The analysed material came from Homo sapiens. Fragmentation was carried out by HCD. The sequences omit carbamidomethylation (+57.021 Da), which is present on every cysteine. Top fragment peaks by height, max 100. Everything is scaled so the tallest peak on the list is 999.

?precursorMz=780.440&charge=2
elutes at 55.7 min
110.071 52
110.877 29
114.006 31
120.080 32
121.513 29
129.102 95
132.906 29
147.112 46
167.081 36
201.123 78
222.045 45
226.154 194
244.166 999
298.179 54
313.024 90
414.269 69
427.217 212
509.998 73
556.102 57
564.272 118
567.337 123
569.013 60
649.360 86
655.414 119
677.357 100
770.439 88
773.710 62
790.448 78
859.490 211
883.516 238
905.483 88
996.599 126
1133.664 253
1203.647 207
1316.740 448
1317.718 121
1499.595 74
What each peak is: imm. H at 110.071 | y1-H2O at 129.102 | y1 at 147.112 | b2-H2O at 167.081 | int. SL at 201.123 | y2-H2O at 226.154 | y2 at 244.166 | b3 at 298.179 | y4 at 414.269 | b4 at 427.217 | b5 at 564.272 | y10++ at 567.337 | y6 at 655.414 | b6 at 677.357 | y7 at 770.439 | b7 at 790.448 | y8 at 883.516 | b8 at 905.483 | y9 at 996.599 | y10 at 1133.664 | b11 at 1203.647 | b12 at 1316.740
Likeliest peptide: PSLEHLLDIQGLPK, very high
Modifications: none; Theoretical neutral mass: 1558.8719 Da; Species: Homo sapiens; Precursor neutral mass: 1558.865 Da